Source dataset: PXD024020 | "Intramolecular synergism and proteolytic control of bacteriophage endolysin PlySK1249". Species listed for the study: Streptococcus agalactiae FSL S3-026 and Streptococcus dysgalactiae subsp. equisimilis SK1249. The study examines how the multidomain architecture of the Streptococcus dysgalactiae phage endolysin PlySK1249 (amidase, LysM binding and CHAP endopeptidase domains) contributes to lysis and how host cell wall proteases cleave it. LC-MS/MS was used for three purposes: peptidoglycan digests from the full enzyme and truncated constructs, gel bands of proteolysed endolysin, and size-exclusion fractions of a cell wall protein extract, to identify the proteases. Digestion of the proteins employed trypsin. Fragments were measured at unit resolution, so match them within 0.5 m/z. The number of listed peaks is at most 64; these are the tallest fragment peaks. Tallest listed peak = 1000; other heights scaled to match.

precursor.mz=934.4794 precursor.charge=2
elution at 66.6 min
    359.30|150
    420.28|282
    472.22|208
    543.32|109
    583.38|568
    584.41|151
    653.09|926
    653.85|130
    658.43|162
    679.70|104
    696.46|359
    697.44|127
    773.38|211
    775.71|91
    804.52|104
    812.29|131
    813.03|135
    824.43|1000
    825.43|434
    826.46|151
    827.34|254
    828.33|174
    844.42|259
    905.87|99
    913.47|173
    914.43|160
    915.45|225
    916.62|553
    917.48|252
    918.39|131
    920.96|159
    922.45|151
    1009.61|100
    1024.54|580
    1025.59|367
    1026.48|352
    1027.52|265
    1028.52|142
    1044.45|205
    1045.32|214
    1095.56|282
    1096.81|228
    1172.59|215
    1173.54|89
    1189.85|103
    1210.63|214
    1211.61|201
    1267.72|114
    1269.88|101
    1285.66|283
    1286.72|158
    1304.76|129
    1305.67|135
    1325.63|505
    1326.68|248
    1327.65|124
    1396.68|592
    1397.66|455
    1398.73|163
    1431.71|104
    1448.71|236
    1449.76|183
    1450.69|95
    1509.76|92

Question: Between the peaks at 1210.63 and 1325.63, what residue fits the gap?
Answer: The step is 115.00; aspartate (D) has residue mass 115.03 and matches it.

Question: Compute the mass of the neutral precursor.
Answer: Computed: 1866.944 Da. Method: (m/z − 1.00728) × 2.

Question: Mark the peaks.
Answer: 420.28 y4, 583.38 y5 +Y, 696.46 y6 +L, 824.43 y7 +Q, 1024.54 y9 +SI, 1095.56 y10 +A, 1210.63 y11 +D, 1325.63 y12 +D, 1396.68 y13 +A, 1509.76 y14 +I, 359.30 b3 +IMN, 472.22 b4 +I, 543.32 b5 +A, 658.43 b6 +D, 773.38 b7 +D, 844.42 b8 +A, 1044.45 b10 +SI, 1172.59 b11 +Q, 1285.66 b12 +L, 1448.71 b13 +Y, 827.34 b8-NH3, 913.47 b9-H2O, 1267.72 b12-H2O, 1431.71 b13-NH3, 584.41 y5 M+1, 697.44 y6 M+1, 825.43 y7 M+1, 828.33 b8-NH3 M+1, 1025.59 y9 M+1, 1173.54 b11 M+1, 1211.61 y11 M+1, 1286.72 b12 M+1, 1326.68 y12 M+1, 1397.66 y13 M+1, 1449.76 b13 M+1

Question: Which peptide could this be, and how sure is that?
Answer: IMNIADDASIQLYSSVK [99%]

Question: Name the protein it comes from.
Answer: DUF1002 domain-containing protein (AX245_09200, A0A0E1EMR7, Streptococcus agalactiae), residues 80 to 96; number of other genes with the same peptide: 1.

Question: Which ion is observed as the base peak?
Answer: That peak, m/z 824.43, is y7: the last 7 residues (QLYSSVK), charge 1+.

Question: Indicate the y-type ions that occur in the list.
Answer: y4, y5, y6, y7, y9, y10, y11, y12, y13 and y14.